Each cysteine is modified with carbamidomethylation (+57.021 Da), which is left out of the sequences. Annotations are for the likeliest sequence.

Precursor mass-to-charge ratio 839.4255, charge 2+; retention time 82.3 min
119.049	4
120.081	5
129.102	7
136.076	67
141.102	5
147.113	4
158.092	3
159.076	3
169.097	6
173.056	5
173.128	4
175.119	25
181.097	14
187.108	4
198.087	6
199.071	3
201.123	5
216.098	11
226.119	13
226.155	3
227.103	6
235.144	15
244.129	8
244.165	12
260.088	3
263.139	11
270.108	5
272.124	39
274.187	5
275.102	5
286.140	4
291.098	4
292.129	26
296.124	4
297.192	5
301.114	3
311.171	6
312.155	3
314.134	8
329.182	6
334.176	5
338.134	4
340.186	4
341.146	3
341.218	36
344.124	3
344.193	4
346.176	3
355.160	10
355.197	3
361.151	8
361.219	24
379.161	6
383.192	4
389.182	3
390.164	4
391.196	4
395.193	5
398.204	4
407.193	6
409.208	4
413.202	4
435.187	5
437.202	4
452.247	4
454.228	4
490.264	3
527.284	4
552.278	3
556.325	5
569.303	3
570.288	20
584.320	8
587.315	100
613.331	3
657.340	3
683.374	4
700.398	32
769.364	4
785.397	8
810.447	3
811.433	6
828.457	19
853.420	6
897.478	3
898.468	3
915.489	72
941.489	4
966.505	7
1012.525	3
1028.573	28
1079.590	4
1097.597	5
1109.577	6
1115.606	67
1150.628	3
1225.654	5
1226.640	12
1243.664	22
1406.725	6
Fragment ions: imm(Y) (136.076), y1-NH3 (158.092), internal-SV-H2O (169.097), b2 (173.056), internal-SL-CO (173.128), y1 (175.119), internal-SV (187.108), internal-QS-H2O (198.087), internal-SL (201.123), internal-QS (216.098), internal-PE (227.103), internal-VY-CO (235.144), a3 (244.129), internal-VY (263.139), b3 (272.124), y2 (274.187), internal-YQ (292.129), internal-PES-H2O (296.124), internal-QSL-H2O (311.171), internal-PES (314.134), internal-QSL (329.182), internal-LPE (340.186), y3-NH3 (344.193), internal-YQS-H2O (361.151), y3 (361.219), internal-YQS (379.161), internal-VYQ (391.196), a4 (407.193), internal-PESV (413.202), b4 (435.187), y4 (490.264), y5-H2O (569.303), y5-NH3 (570.288), y5 (587.315), y11-H2O^2 (613.331), y6-NH3 (683.374), y6 (700.398), y7-H2O (810.447), y7-NH3 (811.433), y7 (828.457), y8-H2O (897.478), y8-NH3 (898.468), y8 (915.489), y9 (1028.573), y10-H2O (1097.597), y10 (1115.606), y11-H2O (1225.654), y11-NH3 (1226.640), y11 (1243.664), y12 (1406.725)
Putative peptide: GDVYQSLSQLPESVR
Confidence: 0.99
Modifications: none; Chemical formula: C72H116N20O26; Calculated monoisotopic mass: 1676.8370 Da; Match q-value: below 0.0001; Neutral mass: 1676.836 Da; Residues the ladder does not order: G1-D2

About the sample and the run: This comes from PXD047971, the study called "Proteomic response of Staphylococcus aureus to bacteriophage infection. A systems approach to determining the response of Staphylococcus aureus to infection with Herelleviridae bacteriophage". Sample organism: Staphylococcus aureus. Sample details: strain: SA191REV (sequence type 239); material: cells; medium: LB. Proteins were digested with trypsin. For these measurements the instrument was Q Exactive HF.